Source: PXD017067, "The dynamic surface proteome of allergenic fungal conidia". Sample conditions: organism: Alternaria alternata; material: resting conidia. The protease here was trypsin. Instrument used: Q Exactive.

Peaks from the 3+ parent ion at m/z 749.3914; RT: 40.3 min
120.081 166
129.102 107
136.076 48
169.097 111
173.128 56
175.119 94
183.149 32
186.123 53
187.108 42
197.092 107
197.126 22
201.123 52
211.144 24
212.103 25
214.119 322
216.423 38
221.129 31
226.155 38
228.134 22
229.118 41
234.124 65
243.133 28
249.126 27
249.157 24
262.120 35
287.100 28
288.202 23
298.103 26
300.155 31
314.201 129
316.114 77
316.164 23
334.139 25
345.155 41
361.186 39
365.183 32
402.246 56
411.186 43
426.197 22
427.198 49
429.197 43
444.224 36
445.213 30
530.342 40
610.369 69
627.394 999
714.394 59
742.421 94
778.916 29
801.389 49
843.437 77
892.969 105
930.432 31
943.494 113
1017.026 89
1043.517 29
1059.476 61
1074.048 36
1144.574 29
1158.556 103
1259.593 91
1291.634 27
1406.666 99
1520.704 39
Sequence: VNFTVEEIRGLMDDPKNIR (confidence 0.99)
Molecular formula: C97H160N28O31S | Mass error: -0.1 ppm | Intensity explained: 66% | Backbone bonds with an ion: 13 of 18 | Observed mass: 2245.152 Da | Order taken from the database: I8-D13
Fragment annotation: F immonium = 120.08; internal-TV-CO = 173.13; y1 = 175.12; a2 = 186.12; b2-NH3 = 197.09; internal-TV = 201.12; b2 = 214.12; internal-PK = 226.16; internal-NI = 228.13; internal-VE = 229.12; internal-NF-CO = 234.12; internal-EI = 243.13; internal-NF = 262.12; y2 = 288.20; y5++ = 314.20; b3 = 361.19; y3 = 402.25; b4-H2O = 444.22; y4 = 530.34; y5-NH3 = 610.37; y5 = 627.39; y12++ = 714.39; y6 = 742.42; y13++ = 778.92; y14++ = 843.44; y15++ = 892.97; y16++ = 943.49; y17++ = 1017.03; y18++ = 1074.05